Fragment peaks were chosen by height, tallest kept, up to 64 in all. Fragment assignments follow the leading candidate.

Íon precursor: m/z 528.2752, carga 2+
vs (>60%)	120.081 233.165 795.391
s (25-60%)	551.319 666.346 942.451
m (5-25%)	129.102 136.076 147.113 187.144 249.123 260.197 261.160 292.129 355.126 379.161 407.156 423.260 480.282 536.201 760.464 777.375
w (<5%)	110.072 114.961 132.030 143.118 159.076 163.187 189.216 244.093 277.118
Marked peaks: {"120.081": "Imm-F", "129.102": "y1-H2O", "136.076": "Imm-Y", "147.113": "y1", "233.165": "a2", "244.093": "internal DAG", "249.123": "internal FE-CO", "260.197": "y2", "261.160": "b2", "277.118": "internal FE", "292.129": "internal AGY", "407.156": "internal DAGY", "423.260": "y3", "480.282": "y4", "551.319": "y5", "666.346": "y6", "777.375": "y7-H2O", "795.391": "y7", "942.451": "y8"}
Best match: LFEDAGYLK (near certain, 99%)
Theoretical neutral mass: 1054.5335 Da
Precursor error: +2.2 ppm
Organism: Homo sapiens

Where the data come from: The sample was sourced from Homo sapiens. The fragmentation method was HCD.